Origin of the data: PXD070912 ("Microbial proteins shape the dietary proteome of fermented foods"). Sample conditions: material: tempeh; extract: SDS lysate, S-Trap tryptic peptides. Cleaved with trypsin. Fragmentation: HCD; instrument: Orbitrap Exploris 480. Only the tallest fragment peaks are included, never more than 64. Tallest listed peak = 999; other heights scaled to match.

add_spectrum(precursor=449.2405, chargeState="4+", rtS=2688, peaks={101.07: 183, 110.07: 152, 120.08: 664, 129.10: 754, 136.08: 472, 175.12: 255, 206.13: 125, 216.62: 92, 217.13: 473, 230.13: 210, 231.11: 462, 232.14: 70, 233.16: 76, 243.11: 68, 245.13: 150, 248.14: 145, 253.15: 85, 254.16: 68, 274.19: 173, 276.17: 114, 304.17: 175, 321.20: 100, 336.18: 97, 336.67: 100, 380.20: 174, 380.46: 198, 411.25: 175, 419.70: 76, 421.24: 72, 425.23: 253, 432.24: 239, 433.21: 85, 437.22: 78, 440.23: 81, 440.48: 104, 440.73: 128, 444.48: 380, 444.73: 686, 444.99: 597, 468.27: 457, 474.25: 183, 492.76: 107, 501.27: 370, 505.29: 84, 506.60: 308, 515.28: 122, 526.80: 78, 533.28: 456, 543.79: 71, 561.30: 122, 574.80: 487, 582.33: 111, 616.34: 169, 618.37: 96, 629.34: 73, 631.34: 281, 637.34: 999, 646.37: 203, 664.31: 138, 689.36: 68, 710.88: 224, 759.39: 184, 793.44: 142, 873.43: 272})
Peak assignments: y1 +R (175.12), y2 +V (274.19), y3 +H (411.25), y3++ (206.13), y4 +G (468.27), y5 +Y (631.34), y6 +Q (759.39), y6++ (380.20), y7 +N (873.43), y7++ (437.22), y8++ +K (501.27), y9++ +F (574.80), b2 +RF (304.17), b3 +Q (432.24), b3++ (216.62), b4 +T (533.28), b5 +L (646.37), b6 +F (793.44), b9++ +KNQ (582.33), y8-NH3++ (492.76), b4-H2O (515.28), b5-NH3 (629.34), a4 (505.29), a5 (618.37), prec-NH3++++ (444.99), int. NQ (243.11), int. FK (276.17), Q immonium (101.07), H immonium (110.07), F immonium (120.08), Y immonium (136.08)
Best match: RFQTLFKNQYGHVR
Assignment confidence: 0.90
Mods: none | Chemical formula: C82H124N26O20 | Calculated mass: 1792.9485 Da | Precursor mass error: -8.7 ppm | Share of listed intensity explained: 50% | Order not shown by the fragments: R1-F2